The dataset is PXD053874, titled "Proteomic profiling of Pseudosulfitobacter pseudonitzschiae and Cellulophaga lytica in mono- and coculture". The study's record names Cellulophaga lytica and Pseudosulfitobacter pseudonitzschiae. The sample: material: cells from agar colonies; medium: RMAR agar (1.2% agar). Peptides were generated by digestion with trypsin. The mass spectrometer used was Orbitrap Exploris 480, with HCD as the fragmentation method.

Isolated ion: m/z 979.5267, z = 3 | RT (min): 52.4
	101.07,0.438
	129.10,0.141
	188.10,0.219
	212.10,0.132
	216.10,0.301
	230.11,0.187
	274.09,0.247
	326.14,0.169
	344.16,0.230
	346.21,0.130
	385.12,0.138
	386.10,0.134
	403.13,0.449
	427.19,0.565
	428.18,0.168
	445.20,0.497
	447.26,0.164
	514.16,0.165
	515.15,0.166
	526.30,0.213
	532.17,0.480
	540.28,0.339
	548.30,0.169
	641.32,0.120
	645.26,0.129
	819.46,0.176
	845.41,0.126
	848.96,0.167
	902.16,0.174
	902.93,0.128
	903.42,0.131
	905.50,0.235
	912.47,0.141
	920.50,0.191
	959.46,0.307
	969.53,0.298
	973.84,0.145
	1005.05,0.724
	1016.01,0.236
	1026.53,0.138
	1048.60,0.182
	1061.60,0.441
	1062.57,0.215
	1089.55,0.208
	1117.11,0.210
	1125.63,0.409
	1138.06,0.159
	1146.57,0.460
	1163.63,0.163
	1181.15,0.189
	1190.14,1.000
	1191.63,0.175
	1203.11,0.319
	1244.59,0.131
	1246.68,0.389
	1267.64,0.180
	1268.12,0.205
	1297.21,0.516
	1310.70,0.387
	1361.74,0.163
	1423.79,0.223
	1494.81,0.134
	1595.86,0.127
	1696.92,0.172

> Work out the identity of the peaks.
101.07  Imm-Q
129.10  y1-H2O
188.10  a2
212.10  internal-TQ-H2O
216.10  b2
230.11  internal-TQ
326.14  b3-H2O
344.16  b3
346.21  y3
427.19  b4-H2O
428.18  b4-NH3
445.20  b4
447.26  y4
540.28  b5-H2O
548.30  y5
819.46  y8
848.96  y16++
905.50  y17++
920.50  y9
969.53  y18++
973.84  p-NH3+++
1005.05  y19++
1048.60  y10
1061.60  y20++
1117.11  y21-NH3++
1125.63  y21++
1163.63  y11
1181.15  y22-H2O++
1190.14  y22++
1246.68  y23++
1297.21  y24++
1310.70  y12
1423.79  y13
1494.81  y14
1595.86  y15
1696.92  y16

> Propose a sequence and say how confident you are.
1) NTQTIEQLAQLTTAIFDKTGTLTTAQK: 0.99